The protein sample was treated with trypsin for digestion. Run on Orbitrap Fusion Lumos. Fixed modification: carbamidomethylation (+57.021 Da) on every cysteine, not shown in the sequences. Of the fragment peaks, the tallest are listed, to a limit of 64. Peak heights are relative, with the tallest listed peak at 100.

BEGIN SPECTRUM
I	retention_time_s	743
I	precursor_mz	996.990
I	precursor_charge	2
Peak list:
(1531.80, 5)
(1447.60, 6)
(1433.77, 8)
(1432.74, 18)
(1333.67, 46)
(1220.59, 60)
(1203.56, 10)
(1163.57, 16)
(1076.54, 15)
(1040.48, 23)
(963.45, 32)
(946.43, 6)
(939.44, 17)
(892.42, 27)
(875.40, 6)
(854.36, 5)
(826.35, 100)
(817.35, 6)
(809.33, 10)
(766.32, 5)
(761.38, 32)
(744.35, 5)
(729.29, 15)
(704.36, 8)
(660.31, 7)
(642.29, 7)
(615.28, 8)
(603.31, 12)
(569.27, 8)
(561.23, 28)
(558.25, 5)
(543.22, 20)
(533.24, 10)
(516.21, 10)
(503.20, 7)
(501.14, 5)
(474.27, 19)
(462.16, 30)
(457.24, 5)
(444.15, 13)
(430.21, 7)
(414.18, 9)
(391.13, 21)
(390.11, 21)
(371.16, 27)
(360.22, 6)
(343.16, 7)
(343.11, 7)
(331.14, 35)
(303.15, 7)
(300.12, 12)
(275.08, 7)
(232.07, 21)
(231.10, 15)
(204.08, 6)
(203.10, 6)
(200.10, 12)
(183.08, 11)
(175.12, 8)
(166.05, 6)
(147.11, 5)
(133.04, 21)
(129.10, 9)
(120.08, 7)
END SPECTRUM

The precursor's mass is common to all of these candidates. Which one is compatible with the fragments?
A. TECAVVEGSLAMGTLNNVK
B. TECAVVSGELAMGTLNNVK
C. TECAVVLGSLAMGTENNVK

TECAVVLGSLAMGTENNVK, labeled C.

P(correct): 99%
Ion assignments: y1 +K (147.11), y3 +NV (360.22), y4 +N (474.27), y5 +E (603.31), y6 +T (704.36), y7 +G (761.38), y8 +M (892.42), y9 +A (963.45), y10 +L (1076.54), y11 +S (1163.57), y12 +G (1220.59), y13 +L (1333.67), y14 +V (1432.74), y15 +V (1531.80), b2 +TE (231.10), b3 +C (391.13), b4 +A (462.16), b5 +V (561.23), b6 +V (660.31), y1-H2O (129.10), y4-NH3 (457.24), y7-NH3 (744.35), y8-NH3 (875.40), y9-NH3 (946.43), y12-NH3 (1203.56), b4-H2O (444.15), b5-H2O (543.22), b6-H2O (642.29), a2 (203.10), a5 (533.24), CA-CO internal (204.08), CA internal (232.07), CAV internal (331.14), CAVV internal (430.21), imm. C(cam) (133.04)